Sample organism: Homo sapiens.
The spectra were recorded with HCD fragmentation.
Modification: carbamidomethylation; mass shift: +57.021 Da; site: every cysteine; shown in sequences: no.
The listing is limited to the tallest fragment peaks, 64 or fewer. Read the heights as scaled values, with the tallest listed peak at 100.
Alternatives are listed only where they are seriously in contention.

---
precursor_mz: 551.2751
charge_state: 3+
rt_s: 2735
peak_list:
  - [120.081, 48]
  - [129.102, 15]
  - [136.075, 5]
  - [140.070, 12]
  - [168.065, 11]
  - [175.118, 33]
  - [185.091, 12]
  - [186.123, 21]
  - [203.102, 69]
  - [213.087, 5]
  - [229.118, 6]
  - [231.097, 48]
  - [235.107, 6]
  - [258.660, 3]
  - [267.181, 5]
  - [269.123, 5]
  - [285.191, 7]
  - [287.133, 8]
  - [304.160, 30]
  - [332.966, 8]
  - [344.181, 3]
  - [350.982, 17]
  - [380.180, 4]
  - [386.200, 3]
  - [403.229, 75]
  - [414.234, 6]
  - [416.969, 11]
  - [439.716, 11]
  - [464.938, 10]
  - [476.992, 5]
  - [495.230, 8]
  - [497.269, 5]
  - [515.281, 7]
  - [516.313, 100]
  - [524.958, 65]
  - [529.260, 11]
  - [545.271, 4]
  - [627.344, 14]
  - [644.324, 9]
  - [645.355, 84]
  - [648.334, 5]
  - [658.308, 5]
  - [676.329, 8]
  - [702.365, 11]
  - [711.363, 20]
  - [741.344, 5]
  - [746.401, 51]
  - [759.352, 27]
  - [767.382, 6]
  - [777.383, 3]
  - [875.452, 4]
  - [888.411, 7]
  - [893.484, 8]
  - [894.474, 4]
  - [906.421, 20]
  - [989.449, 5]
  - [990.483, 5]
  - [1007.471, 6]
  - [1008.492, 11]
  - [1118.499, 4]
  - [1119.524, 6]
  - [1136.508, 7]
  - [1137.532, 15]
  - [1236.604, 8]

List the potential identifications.
TEGKVEDFTELVER
Certainty: secure, 99%
Runners-up: n/a

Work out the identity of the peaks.
120.08 = imm(F), 175.12 = y1, 186.12 = internal GK, 203.10 = a2, 213.09 = b2-H2O, 229.12 = internal VE, 231.10 = b2, 258.66 = y4(2+), 285.19 = internal GKV, 287.13 = y2-NH3, 304.16 = y2, 344.18 = internal TEL, 380.18 = b7(2+), 386.20 = y3-NH3, 403.23 = y3, 414.23 = internal EGKV, 495.23 = b9-H2O(2+), 497.27 = b5-H2O, 515.28 = b5, 516.31 = y4, 545.27 = precursor-H2O(3+), 627.34 = y5-H2O, 644.32 = b6, 645.36 = y5, 702.37 = y12-H2O(2+), 711.36 = y12(2+), 741.34 = b7-H2O, 746.40 = y6, 759.35 = b7, 767.38 = y13-NH3(2+), 875.45 = y7-H2O, 888.41 = b8-H2O, 906.42 = b8, 989.45 = b9-H2O, 990.48 = y8-H2O, 1007.47 = b9, 1008.49 = y8, 1118.50 = b10-H2O, 1119.52 = y9-H2O, 1136.51 = b10, 1137.53 = y9, 1236.60 = y10

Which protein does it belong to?
Glycine dehydrogenase (decarboxylating), mitochondrial (GLDC, P23378), residues 269 to 282.

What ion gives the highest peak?
The peak at m/z 516.313 is assigned to y4, which represents the last 4 residues (LVER), charge 1+.

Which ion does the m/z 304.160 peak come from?
The annotation at m/z 304.160 is y2, which stands for the last 2 residues (ER), charge 1+.